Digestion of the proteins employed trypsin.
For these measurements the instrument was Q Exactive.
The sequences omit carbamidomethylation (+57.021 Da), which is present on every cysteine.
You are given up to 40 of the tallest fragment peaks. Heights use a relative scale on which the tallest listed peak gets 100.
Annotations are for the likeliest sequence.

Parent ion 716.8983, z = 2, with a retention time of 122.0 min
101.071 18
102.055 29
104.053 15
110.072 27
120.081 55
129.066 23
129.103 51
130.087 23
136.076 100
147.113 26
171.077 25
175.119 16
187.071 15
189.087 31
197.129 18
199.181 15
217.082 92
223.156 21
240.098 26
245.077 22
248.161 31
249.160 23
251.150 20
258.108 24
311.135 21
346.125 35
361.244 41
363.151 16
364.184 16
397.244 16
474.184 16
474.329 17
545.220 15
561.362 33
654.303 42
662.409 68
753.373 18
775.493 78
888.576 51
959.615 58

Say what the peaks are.
217.082 = b2, 775.493 = y7, 662.409 = y6, 959.615 = y9, 888.576 = y8, 129.103 = y1-H2O, 361.244 = y3, 346.125 = b3, 561.362 = y5, 189.087 = a2, 248.161 = y2, 102.055 = imm. E, 147.113 = y1, 240.098 = int EQ-H2O, 258.108 = int EQ, 130.087 = y1-NH3, 245.077 = int DE, 753.373 = b7-H2O, 101.071 = imm. Q, 474.329 = y4, 474.184 = b4, 545.220 = b5

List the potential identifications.
#1 TDEQALLTSILTK	0.99

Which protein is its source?
Ragulator complex protein LAMTOR1 (lamtor1, A0A8P4GNH6), residues 48 to 60.